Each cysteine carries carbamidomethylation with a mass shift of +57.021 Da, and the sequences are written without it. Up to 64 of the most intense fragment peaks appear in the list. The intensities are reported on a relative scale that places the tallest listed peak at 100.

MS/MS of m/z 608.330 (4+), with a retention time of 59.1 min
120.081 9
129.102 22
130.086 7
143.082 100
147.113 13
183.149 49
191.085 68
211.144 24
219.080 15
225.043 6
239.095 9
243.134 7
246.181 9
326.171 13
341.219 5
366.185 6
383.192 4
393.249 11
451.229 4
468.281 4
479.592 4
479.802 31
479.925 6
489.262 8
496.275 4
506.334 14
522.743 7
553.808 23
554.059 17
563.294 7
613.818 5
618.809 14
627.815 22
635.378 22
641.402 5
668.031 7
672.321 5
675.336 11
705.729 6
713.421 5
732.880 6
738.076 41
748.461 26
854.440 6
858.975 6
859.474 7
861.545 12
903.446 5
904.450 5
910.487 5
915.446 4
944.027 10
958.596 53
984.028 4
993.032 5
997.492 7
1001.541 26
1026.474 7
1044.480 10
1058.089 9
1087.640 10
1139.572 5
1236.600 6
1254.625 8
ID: SMPLN[+0.9840]GLKEEDKEPLIELFVK
Est. probability: 85%
Other candidates: SMPLNGLKEEDKEPLIELFVK at M+1 (prob. 5%)
PTMs: deamidation on N5 | Formula: C110H180N24O35S | Calculated monoisotopic mass: 2429.2764 Da | Matched intensity: 66% | Cleavages seen: 14 of 20 | Protein match: Chloride intracellular channel protein 4 (CLIC4, Q9Y696) | Organism: Homo sapiens | Measured neutral mass: 2429.291 Da
Interpreted peaks under the best match: 120.081 (immonium F), 129.102 (y1-18), 130.086 (y1-17), 147.113 (y1), 183.149 (internal PL-28), 191.085 (a2), 211.144 (internal PL), 219.080 (b2), 243.134 (internal IE), 246.181 (y2), 326.171 (internal PLN[+0.9840]), 383.192 (internal PLN[+0.9840]G), 393.249 (y3), 468.281 (internal KEPL), 479.802 (y8^2), 496.275 (internal PLN[+0.9840]GL), 506.334 (y4), 553.808 (y19^4), 554.059 (y19^4 13C), 635.378 (y5), 668.031 (y17^3), 705.729 (y18^3), 713.421 (internal PLIELF), 738.076 (y19^3), 748.461 (y6), 858.975 (y14^2), 859.474 (y14^2 13C), 861.545 (y7), 944.027 (y16^2), 958.596 (y8), 993.032 (y17-17^2), 1001.541 (y17^2), 1058.089 (y18^2), 1087.640 (y9)

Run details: Derived from Homo sapiens. Peptide fragmentation: HCD.